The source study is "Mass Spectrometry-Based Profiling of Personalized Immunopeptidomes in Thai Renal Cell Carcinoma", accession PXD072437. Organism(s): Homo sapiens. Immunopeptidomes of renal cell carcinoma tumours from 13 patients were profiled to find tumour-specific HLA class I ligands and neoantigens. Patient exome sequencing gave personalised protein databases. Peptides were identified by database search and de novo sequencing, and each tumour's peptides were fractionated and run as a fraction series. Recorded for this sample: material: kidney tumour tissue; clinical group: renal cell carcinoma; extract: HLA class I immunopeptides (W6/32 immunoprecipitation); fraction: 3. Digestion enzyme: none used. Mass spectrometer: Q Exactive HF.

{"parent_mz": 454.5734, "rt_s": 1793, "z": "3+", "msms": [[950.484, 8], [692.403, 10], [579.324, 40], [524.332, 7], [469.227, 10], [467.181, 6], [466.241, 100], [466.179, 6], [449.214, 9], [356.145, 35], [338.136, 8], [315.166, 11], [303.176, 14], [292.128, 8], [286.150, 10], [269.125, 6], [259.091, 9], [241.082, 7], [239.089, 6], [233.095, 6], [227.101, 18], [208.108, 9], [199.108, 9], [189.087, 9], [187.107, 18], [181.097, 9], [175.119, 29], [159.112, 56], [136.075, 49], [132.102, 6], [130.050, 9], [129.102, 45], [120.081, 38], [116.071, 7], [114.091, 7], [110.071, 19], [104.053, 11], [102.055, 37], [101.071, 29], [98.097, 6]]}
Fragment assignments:
y1: 175.119
y2: 303.176
y3: 466.241
y4: 579.324
y5: 692.403
y7: 950.484
b2: 187.107
b3: 315.166
y2-NH3: 286.150
y3-NH3: 449.214
a2: 159.112
int. PE-CO: 199.108
int. PE: 227.101
int. EE-H2O: 241.082
int. EE: 259.091
int. YQ: 292.128
int. PEE-H2O: 338.136
int. PEE: 356.145
int. PEEL: 469.227
imm. Q: 101.071
imm. E: 102.055
imm. Y: 136.075
Proposed sequence: SVQPEELIYQR
Assignment confidence: 99%
Mods: none | Formula: C60H96N16O20 | Monoisotopic mass: 1360.6987 Da | Matched intensity: 71% | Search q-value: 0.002 | Source protein: Coiled-coil and C2 domain-containing protein 2A (CC2D2A, Q9P2K1) | Precursor neutral mass: 1360.698 Da | Residues the ladder does not order: S1-V2